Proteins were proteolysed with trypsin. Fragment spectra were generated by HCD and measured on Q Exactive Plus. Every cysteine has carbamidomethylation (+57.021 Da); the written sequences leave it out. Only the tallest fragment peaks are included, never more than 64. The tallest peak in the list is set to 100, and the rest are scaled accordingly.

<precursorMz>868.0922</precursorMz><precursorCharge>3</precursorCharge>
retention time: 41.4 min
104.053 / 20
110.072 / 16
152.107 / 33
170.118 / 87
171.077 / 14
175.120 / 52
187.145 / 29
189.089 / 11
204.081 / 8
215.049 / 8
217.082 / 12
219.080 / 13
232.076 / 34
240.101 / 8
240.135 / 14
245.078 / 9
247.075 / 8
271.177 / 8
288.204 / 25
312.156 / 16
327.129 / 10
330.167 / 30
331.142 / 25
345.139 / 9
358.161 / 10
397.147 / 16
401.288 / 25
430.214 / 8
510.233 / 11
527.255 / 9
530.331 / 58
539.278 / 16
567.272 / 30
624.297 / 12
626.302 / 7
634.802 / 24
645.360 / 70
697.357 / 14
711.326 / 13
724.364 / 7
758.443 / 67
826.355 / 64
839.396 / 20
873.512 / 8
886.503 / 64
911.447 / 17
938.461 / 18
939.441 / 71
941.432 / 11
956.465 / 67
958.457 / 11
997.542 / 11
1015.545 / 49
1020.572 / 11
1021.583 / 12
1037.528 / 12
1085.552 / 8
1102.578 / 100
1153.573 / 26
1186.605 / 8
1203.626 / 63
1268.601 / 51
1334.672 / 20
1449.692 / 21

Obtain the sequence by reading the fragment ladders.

The precursor at m/z 868.0922, charge 3+, has a neutral mass of 2601.255 Da.

Reading the y ions from the C-terminus, with water plus a proton (19.018) as the start:
y1 175.120: +156.102 = R
y2 288.204: +113.084 = L/I
y3 401.288: +113.084 = L/I
y4 530.331: +129.043 = E
y5 645.360: +115.029 = D
y6 758.443: +113.083 = L/I
y7 886.503: +128.060 = Q
y8 1015.545: +129.042 = E
y9 1102.578: +87.033 = S
y10 1203.626: +101.048 = T
y11 1334.672: +131.046 = M
y12 1449.692: +115.020 = D
Spacing between the final y ion and MH+: 1152.57 = a gap (residues unknown)

In the b series, reading runs from the N-terminus and begins at a proton (1.007):
b2 232.076: +231.069 = a gap that may be A + C(+57.02) (this step gives no order)
b3 331.142: +99.066 = V
b4 430.214: +99.072 = V
b5 567.272: +137.058 = H
b6 624.297: +57.025 = G
b7 711.326: +87.029 = S
b8 826.355: +115.029 = D
b9 939.441: +113.086 = L/I
b? 1153.573: +214.132 = a gap that may be L/I + T (this step gives no order)
b? 1268.601: +115.028 = D

Combined: (231.069 Da)VVHGSDL(214.132 Da)DMTSEQLDELLR. These steps give only the mass of each gap. L = Leu or Ile.

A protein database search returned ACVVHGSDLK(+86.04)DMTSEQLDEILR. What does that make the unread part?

231.069 = AC(+57.02) (calculated 231.068)
214.132 = K(+86.04) (calculated 214.132)
The peptide's calculated mass is 2601.241 Da.

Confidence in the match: 90%
Ion assignments:
* 104.053 = Imm-M
* 110.072 = Imm-H
* 171.077 = internal TS-H2O
* 175.120 = y(1)
* 189.089 = internal TS
* 204.081 = a(2)
* 217.082 = internal SE
* 219.080 = internal DM-CO
* 232.076 = b(2)
* 245.078 = internal DE
* 247.075 = internal DM
* 271.177 = y(2)-NH3
* 288.204 = y(2)
* 327.129 = internal SEQ-H2O
* 330.167 = internal K(+86.04)D
* 331.142 = b(3)
* 345.139 = internal SEQ
* 358.161 = internal LDE
* 397.147 = internal HGSD
* 401.288 = y(3)
* 430.214 = b(4)
* 530.331 = y(4)
* 539.278 = a(5)
* 567.272 = b(5)
* 624.297 = b(6)
* 634.802 = b(11) 2+
* 645.360 = y(5)
* 711.326 = b(7)
* 758.443 = y(6)
* 826.355 = b(8)
* 886.503 = y(7)
* 911.447 = a(9)
* 939.441 = b(9)
* 997.542 = y(8)-H2O
* 1015.545 = y(8)
* 1085.552 = y(9)-NH3
* 1102.578 = y(9)
* 1153.573 = b(10)
* 1186.605 = y(10)-NH3
* 1203.626 = y(10)
* 1268.601 = b(11)
* 1334.672 = y(11)
* 1449.692 = y(12)